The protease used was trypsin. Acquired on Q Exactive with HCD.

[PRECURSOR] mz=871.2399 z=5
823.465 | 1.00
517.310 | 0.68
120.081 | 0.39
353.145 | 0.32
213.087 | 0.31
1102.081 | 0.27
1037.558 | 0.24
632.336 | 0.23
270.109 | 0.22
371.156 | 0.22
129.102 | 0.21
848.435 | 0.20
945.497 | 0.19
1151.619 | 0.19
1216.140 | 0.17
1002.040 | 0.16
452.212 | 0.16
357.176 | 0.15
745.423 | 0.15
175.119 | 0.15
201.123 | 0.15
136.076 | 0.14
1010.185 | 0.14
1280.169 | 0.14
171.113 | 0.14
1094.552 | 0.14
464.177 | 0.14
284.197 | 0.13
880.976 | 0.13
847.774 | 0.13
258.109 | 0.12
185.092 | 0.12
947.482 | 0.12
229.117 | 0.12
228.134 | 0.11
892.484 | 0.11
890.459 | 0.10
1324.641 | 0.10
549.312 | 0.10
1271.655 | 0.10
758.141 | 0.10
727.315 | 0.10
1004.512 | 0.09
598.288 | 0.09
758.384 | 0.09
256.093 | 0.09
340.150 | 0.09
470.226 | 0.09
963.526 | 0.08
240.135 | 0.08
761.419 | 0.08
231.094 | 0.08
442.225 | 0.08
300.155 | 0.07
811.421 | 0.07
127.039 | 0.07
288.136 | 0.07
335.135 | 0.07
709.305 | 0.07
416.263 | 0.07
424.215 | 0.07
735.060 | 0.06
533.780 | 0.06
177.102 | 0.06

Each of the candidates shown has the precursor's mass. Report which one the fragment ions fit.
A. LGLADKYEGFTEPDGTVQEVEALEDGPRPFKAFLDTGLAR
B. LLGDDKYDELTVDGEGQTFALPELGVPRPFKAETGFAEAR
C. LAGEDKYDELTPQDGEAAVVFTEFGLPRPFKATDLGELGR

A: LGLADKYEGFTEPDGTVQEVEALEDGPRPFKAFLDTGLAR.

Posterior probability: 0.99
Annotated peaks:
- imm. F, 120.081
- imm. Y, 136.076
- b2, 171.113
- y1, 175.119
- int PD-CO, 185.092
- int TV, 201.123
- int PD, 213.087
- int VQ, 228.134
- int EV, 229.117
- int QE, 258.109
- int PDG, 270.109
- b3, 284.197
- int LAD, 300.155
- int VQE, 357.176
- int PDGT, 371.156
- y4, 416.263
- int PDGTV, 470.226
- y5, 517.310
- y15^3, 549.312
- y6, 632.336
- y20^3, 735.060
- y7, 745.423
- b7, 761.419
- y15^2, 823.465
- y16^2, 880.976
- b8, 890.459
- y8, 892.484
- y17^2, 945.497
- b9, 947.482
- y9, 963.526
- y18^2, 1002.040
- y28^3, 1010.185
- y19^2, 1037.558
- b10, 1094.552
- y20^2, 1102.081
- y21^2, 1151.619
- y22^2, 1216.140
- y23-NH3^2, 1271.655
- y23^2, 1280.169
- b12, 1324.641